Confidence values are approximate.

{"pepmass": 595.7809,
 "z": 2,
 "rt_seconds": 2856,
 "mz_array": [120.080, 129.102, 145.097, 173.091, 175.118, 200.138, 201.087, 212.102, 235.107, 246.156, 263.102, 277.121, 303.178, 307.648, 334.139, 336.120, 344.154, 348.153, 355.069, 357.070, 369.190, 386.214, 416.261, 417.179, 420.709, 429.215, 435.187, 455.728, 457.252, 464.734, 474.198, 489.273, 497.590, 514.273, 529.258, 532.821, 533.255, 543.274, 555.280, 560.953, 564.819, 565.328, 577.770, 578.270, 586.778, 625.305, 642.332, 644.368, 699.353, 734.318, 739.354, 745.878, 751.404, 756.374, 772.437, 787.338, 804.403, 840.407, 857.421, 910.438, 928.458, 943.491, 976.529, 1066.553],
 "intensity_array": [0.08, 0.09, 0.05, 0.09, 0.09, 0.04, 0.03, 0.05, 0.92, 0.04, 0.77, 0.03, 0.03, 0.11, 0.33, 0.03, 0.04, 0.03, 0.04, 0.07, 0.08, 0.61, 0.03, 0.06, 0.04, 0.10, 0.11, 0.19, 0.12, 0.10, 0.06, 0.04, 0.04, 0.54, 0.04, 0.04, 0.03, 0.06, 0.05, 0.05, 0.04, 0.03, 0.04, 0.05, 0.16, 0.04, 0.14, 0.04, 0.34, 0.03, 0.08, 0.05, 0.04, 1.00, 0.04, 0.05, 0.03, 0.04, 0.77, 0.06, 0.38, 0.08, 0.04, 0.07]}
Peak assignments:
* 175.118 = y1 +R
* 386.214 = y3 +PN
* 457.252 = y4 +A
* 514.273 = y5 +G
* 642.332 = y6 +Q
* 699.353 = y7 +G
* 756.374 = y8 +G
* 857.421 = y9 +T
* 429.215 = y9 2+
* 928.458 = y10 +A
* 464.734 = y10 2+
* 263.102 = b2 +DF
* 334.139 = b3 +A
* 435.187 = b4 +T
* 369.190 = y3-NH3
* 625.305 = y6-NH3
* 739.354 = y8-NH3
* 455.728 = y10-H2O 2+
* 529.258 = y11-H2O 2+
* 417.179 = b4-H2O
* 474.198 = b5-H2O
* 787.338 = b9-H2O
* 235.107 = a2
* 586.778 = precursor-H2O 2+
* 145.097 = int AT-CO
* 173.091 = int AT
* 212.102 = int PN
* 344.154 = int TGGQ
* 120.080 = immonium F
Best match: DFATGGQGAPNR
Posterior probability: 99%
Chemical formula: C49H75N17O18 | Theoretical neutral mass: 1189.5476 Da | Mass error: -0.3 ppm | Matched intensity: 82% | Bonds covered: 9 of 11 | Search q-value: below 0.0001 | Source protein: Phage major tail protein, phi13 family (CLOSTASPAR_04664, C0D5W8) | Position in protein: 38-49 | Stretches of unproven order: D1-F2, P10-N11

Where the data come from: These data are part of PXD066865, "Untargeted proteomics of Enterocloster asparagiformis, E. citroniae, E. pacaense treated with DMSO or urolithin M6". Digest: trypsin. Acquisition instrument: Orbitrap Fusion.